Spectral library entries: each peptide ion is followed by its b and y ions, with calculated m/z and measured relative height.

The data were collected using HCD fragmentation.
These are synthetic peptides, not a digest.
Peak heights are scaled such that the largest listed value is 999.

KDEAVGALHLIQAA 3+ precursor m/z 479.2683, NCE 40
161.0921 230 y2
244.1292 90 b2
373.1718 30 b3
444.2089 120 b4
461.2431 999 b9(2+)
517.7851 270 b10(2+)
543.2773 60 b5
574.3271 50 b11(2+)
600.2988 30 b6
638.3564 10 b12(2+)
671.3359 100 b7
784.4199 579 b8
893.5203 130 y9
921.4789 120 b9
1034.5629 40 b10

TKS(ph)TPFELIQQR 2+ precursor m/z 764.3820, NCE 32
175.1190 100 y1
230.1499 579 b2
303.1775 50 y2
431.2361 150 y3
515.7877 50 y8(2+)
544.3202 100 y4
657.4042 180 y5
786.4468 100 y6
933.5153 90 y7
1030.5680 999 y8
1131.6157 330 y9
1298.6140 130 y10

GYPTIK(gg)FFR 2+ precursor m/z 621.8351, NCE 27
175.1190 10 y1
221.0921 20 b2
322.1874 10 y2
469.2558 30 y3
511.7927 999 y7(2+)
711.3937 60 y4
824.4777 40 y5
925.5254 50 y6
1022.5782 130 y7

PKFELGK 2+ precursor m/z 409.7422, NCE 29
147.1128 200 y1
204.1343 300 y2
226.1550 240 b2
317.2183 340 y3
361.2158 130 y6(2+)
373.2234 80 b3
446.2609 130 y4
502.2660 50 b4
593.3293 999 y5
615.3501 40 b5
672.3715 30 b6
721.4243 619 y6

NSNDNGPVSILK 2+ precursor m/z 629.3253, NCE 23
147.1128 539 y1
202.0822 969 b2
260.1969 739 y2
316.1252 140 b3
373.2809 270 y3
431.1521 350 b4
460.3130 999 y4
471.7664 20 y9(2+)
528.7878 340 y10(2+)
545.1950 180 b5
559.3813 40 y5
572.3038 400 y11(2+)
602.2165 80 b6
656.4341 470 y6
713.4556 869 y7
798.3376 100 b8
827.4985 589 y8
885.3697 40 b9
942.5255 599 y9
998.4537 50 b10
1056.5684 709 y10
1111.5378 70 b11
1143.6005 40 y11

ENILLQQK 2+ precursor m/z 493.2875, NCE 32
147.1128 110 y1
244.0928 579 b2
275.1714 320 y2
315.2027 20 y5(2+)
357.1768 160 b3
371.7447 20 y6(2+)
403.2299 260 y3
470.2609 30 b4
516.3140 999 y4
629.3981 839 y5
742.4822 220 y6
856.5251 30 y7

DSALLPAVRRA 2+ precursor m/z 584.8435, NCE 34
203.0663 52 b2
246.1561 34 y2
274.1034 379 b3
335.2114 172 y6(2+)
387.1874 327 b4
391.7534 86 y7(2+)
448.2954 69 y8(2+)
483.8140 69 y9(2+)
500.2715 34 b5
527.3300 999 y10(2+)
540.3196 69 b10(2+)
669.4155 396 y6
782.4995 86 y7
895.5836 34 y8

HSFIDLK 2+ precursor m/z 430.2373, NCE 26
147.1128 330 y1
225.0982 300 b2
260.1969 999 y2
372.1666 80 b3
375.2238 40 y3
485.2507 70 b4
488.3079 20 y4
600.2776 879 b5
635.3763 110 y5
713.3617 80 b6
722.4083 280 y6

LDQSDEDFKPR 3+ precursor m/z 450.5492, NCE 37
175.1190 220 y1
229.1183 110 b2
272.1717 999 y2
274.1712 140 y4(2+)
331.6847 50 y5(2+)
396.2060 60 y6(2+)
400.2667 300 y3
453.7194 60 y7(2+)
497.2354 70 y8(2+)
547.3351 659 y4
662.3621 310 y5
791.4046 220 y6
906.4316 170 y7
993.4636 290 y8

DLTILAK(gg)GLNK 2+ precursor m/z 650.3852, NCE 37
147.1128 110 y1
229.1183 629 b2
261.1557 300 y2
330.1660 599 b3
374.2398 90 y3
429.2638 30 y7(2+)
431.2613 559 y4
443.2500 90 b4
556.3341 20 b5
673.3992 420 y5
744.4363 769 y6
857.5203 999 y7
970.6044 290 y8
1071.6521 180 y9

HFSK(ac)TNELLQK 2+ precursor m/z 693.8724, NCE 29
147.1128 220 y1
275.1714 300 y2
285.1346 999 b2
372.1666 70 b3
379.1850 20 b6(2+)
388.2554 230 y3
443.7063 350 b7(2+)
500.2484 110 b8(2+)
501.3395 150 y4
508.2928 20 y8(2+)
542.2722 110 b4
556.7904 40 b9(2+)
625.3430 110 y10(2+)
630.3821 40 y5
643.3198 60 b5
744.4250 90 y6
757.3628 70 b6
845.4727 170 y7
886.4053 420 b7
999.4894 529 b8
1015.5782 110 y8
1102.6102 909 y9
1112.5735 470 b9
1240.6321 160 b10
1249.6787 410 y10

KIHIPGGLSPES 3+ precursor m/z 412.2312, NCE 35
106.0499 999 y1
235.0925 10 y2
242.1863 30 b2
323.7054 10 b6(2+)
332.1452 50 y3
352.2161 180 b7(2+)
379.2452 200 b3
408.7581 280 b8(2+)
452.2742 350 b9(2+)
492.3293 300 b4
500.8005 30 b10(2+)
589.3820 20 b5
703.4250 100 b7
816.5090 90 b8
903.5411 60 b9

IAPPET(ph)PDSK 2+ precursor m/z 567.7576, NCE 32
147.1128 70 y1
185.1284 100 b2
234.1448 370 y2
282.1812 10 b3
427.1706 80 y7(2+)
446.2245 170 y4
475.6970 999 y8(2+)
853.3339 210 y7
950.3867 130 y8
1021.4238 20 y9

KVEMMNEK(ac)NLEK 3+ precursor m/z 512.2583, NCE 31
147.1128 509 y1
228.1707 80 b2
276.1554 370 y2
337.1976 80 y5(2+)
357.2133 390 b3
389.2395 350 y3
401.7189 20 y6(2+)
431.6935 20 b7(2+)
458.7404 50 y7(2+)
488.2537 989 b4
503.2824 999 y4
619.2942 529 b5
630.3098 50 b10(2+)
673.3879 959 y5
733.3372 210 b6
802.4305 470 y6
862.3798 549 b7
916.4734 400 y7
1032.4852 40 b8
1047.5139 20 y8
1146.5282 70 b9